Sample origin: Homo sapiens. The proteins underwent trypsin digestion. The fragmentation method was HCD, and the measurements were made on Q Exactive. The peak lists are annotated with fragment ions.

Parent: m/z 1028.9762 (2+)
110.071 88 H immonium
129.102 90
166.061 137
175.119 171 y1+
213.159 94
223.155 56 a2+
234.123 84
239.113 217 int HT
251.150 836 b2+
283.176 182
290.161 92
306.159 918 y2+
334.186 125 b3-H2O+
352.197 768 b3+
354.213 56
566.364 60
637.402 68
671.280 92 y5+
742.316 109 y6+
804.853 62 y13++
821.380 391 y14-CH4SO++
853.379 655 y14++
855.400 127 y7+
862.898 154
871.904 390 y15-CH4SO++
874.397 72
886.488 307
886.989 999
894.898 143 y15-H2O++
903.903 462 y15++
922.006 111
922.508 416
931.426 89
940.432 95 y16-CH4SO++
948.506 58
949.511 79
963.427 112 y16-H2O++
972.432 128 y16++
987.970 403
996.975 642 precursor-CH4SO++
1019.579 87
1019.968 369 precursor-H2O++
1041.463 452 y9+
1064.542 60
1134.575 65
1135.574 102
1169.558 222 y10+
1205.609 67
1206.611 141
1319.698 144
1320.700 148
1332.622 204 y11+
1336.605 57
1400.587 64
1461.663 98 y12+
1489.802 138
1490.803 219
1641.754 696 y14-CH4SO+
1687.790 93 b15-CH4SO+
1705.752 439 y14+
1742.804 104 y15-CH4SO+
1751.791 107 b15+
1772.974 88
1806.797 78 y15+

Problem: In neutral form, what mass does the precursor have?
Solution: Neutral mass: 2055.938 Da; formula: (m/z − 1.00728) × 2.

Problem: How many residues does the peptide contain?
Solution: 17 residues in total.

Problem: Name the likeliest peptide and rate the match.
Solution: IHTPM(ox)EYKGELASYDMR (0.99)
Another precursor seems to contribute: IVAPGKGILAADESTGSIAKR, 2+, precursor 1027.58. Ions: b2+ 213.159, b6+ 566.364, y9+ 948.506, y11+ 1134.575, y12+ 1205.609